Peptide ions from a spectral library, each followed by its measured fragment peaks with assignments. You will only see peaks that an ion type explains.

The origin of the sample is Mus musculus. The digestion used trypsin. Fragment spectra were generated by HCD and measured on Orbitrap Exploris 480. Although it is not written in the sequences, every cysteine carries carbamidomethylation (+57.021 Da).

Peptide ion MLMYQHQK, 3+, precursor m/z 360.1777
> 110.071 [619] imm(H)
> 129.102 [999] y1-H2O+
> 130.086 [248] y1-NH3+
> 136.075 [509] imm(Y)
> 147.113 [353] y1+
> 217.137 [469] a2+
> 257.163 [83] y2-H2O+
> 258.144 [135] y2-NH3+
> 412.230 [211] y3+
> 429.186 [94] internal YQH
> 522.277 [114] y4-H2O+
> 523.269 [108] y4-NH3+
> 703.350 [234] y5+
> 834.388 [107] y6+
Conf.: 0.99

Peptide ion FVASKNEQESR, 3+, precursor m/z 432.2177
> 120.081 [999] imm(F)
> 175.119 [107] y1+
> 216.134 [116] internal SK
> 219.149 [451] a2+
> 230.114 [136] internal EQ-CO
> 240.098 [95] internal EQ-H2O
> 247.144 [53] b2+
> 258.108 [85] internal EQ
> 262.152 [131] y2+
> 391.192 [87] y3+
> 437.207 [54] y7-NH3++
> 445.720 [140] y7++
> 489.235 [147] y8++
> 516.243 [52] y9-NH3++
> 519.249 [110] y4+
> 524.754 [144] y9++
> 648.295 [185] y5+
> 745.309 [77] y6-NH3+
> 762.336 [498] y6+
> 890.434 [71] y7+
Conf.: 0.99